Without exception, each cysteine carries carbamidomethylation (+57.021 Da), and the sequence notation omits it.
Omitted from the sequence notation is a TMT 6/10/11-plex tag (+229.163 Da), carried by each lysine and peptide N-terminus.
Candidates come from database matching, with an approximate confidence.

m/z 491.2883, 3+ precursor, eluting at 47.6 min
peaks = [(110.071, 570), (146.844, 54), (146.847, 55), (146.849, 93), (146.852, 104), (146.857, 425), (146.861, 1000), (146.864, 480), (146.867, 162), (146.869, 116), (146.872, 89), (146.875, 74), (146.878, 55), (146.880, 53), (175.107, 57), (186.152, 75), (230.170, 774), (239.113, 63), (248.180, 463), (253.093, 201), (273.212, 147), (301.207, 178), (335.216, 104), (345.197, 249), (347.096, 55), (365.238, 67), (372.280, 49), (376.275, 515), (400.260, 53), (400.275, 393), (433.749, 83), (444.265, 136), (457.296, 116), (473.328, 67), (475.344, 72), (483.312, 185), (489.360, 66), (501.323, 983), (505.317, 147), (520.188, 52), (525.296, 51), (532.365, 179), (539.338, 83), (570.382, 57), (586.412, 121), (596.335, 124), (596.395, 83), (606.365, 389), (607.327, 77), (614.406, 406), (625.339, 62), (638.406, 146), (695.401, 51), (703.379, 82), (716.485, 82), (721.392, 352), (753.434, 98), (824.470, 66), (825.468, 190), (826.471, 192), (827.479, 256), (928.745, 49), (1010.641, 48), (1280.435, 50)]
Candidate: AVTIHDTEK
Estimated probability: 0.99
Close rivals: -
Calculated monoisotopic mass: 1470.8448 Da; Precursor mass error: -1.2 ppm; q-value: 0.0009; Organism: Homo sapiens; Measured neutral mass: 1470.843 Da
Annotated peaks: 110.071 imm H, 230.170 cleaved tag, 273.212 a1, 301.207 b1, 372.280 a2, 376.275 y1, 400.275 b2, 433.749 b6++, 473.328 a3, 483.312 b3-H2O, 501.323 b3, 505.317 y2, 586.412 a4, 596.395 b4-H2O, 606.365 y3, 614.406 b4, 703.379 y4-H2O, 721.392 y4

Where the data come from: Species listed for the study: Homo sapiens and Bos taurus. Sample conditions: strain: MM.1S; material: cells. Protease: trypsin. Measured on Orbitrap Fusion Lumos (HCD).